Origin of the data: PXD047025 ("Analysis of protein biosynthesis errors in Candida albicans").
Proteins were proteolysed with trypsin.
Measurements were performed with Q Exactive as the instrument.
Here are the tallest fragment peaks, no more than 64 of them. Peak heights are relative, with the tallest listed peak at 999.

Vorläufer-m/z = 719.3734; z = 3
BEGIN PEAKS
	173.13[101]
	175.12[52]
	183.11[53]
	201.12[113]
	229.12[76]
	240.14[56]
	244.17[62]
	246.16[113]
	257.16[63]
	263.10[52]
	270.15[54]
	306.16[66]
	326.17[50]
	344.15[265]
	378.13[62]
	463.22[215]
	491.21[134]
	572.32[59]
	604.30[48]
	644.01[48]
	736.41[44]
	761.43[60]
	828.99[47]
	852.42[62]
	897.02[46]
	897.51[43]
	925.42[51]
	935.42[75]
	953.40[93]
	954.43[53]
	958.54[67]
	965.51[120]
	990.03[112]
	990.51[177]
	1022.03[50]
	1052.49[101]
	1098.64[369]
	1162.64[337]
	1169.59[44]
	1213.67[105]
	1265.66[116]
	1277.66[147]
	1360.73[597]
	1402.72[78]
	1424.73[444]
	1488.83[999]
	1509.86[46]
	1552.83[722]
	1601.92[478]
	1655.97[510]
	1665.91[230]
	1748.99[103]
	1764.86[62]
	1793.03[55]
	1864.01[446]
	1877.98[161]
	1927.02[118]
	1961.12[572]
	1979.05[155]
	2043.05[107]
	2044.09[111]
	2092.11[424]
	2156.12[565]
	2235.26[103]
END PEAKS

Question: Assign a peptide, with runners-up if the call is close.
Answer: IDDFIKFDTGRLVM(+15.99)VTGGR
Conf.: 90%

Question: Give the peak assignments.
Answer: 175.12 y1 | 1162.64 y11 | 1277.66 y12 | 1424.73 y13 | 1552.83 y14 | 1665.91 y15 | 2043.05 y18 | 1022.03 y18²⁺ | 229.12 b2 | 344.15 b3 | 491.21 b4 | 604.30 b5 | 572.32 y6-CH4SO | 1098.64 y11-CH4SO | 1213.67 y12-CH4SO | 1360.73 y13-CH4SO | 1488.83 y14-CH4SO | 1601.92 y15-CH4SO | 1748.99 y16-CH4SO | 1864.01 y17-CH4SO | 1979.05 y18-CH4SO | 201.12 a2 | 463.22 a4 | 2156.12 precursor | 378.13 int. DDF

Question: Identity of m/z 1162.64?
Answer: The peak at m/z 1162.64 is the ion y11, which here means the last 11 residues (TGRLVMVTGGR), charge 1+.

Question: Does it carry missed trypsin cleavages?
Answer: Total missed: 2 (after K6 and R11).

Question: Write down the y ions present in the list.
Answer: y1, y11, y12, y13, y14, y15 and y18.